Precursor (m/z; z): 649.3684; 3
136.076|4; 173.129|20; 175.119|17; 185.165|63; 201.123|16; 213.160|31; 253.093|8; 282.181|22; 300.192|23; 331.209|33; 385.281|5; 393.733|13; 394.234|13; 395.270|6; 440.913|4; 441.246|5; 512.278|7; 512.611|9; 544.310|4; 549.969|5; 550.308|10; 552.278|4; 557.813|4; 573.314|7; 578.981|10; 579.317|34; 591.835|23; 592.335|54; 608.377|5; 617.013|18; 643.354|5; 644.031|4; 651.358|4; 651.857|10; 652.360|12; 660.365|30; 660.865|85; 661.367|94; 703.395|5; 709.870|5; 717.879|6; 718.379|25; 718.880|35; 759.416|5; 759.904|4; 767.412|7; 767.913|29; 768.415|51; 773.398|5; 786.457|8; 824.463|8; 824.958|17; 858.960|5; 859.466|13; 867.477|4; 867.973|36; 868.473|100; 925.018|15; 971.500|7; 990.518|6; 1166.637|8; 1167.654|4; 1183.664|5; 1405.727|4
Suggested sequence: VLSIVDHPALDAIRDGVR (confidence 0.99)
Modified residues: none
Calculated mass: 1945.0745 Da
Backbone bonds with an ion: 9 of 17
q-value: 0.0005
Neutral mass: 1945.083 Da
Order not fixed by the main ion series: V1-L2, P8-D11, A12-D15, G16-V17
Fragment ions:
136.076|4 <none>; 173.129|20 <none>; 175.119|17 <y1>; 185.165|63 <a2>; 201.123|16 <none>; 213.160|31 <b2>; 253.093|8 <none>; 282.181|22 <b3-H2O>; 300.192|23 <b3>; 331.209|33 <y3>; 385.281|5 <none>; 393.733|13 <y7++>; 394.234|13 <none>; 395.270|6 <b4-H2O>; 440.913|4 <none>; 441.246|5 <none>; 512.278|7 <none>; 512.611|9 <none>; 544.310|4 <none>; 549.969|5 <none>; 550.308|10 <none>; 552.278|4 <none>; 557.813|4 <none>; 573.314|7 <none>; 578.981|10 <none>; 579.317|34 <none>; 591.835|23 <y11++>; 592.335|54 <none>; 608.377|5 <none>; 617.013|18 <none>; 643.354|5 <none>; 644.031|4 <none>; 651.358|4 <y12-H2O++>; 651.857|10 <y12-NH3++>; 652.360|12 <y12-NH3++ isotope>; 660.365|30 <y12++>; 660.865|85 <none>; 661.367|94 <none>; 703.395|5 <none>; 709.870|5 <none>; 717.879|6 <y13++>; 718.379|25 <none>; 718.880|35 <none>; 759.416|5 <none>; 759.904|4 <none>; 767.412|7 <y14++>; 767.913|29 <none>; 768.415|51 <none>; 773.398|5 <none>; 786.457|8 <y7>; 824.463|8 <none>; 824.958|17 <none>; 858.960|5 <y16-NH3++>; 859.466|13 <none>; 867.477|4 <y16++>; 867.973|36 <none>; 868.473|100 <none>; 925.018|15 <none>; 971.500|7 <none>; 990.518|6 <none>; 1166.637|8 <none>; 1167.654|4 <none>; 1183.664|5 <none>; 1405.727|4 <none>

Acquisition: The material is from Burkholderia sp. H5.7(2011). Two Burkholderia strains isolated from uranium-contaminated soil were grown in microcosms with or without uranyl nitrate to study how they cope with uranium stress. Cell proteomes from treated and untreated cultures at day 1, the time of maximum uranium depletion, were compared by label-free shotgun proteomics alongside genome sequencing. The proteins were cleaved with trypsin. Acquisition was done on Q Exactive.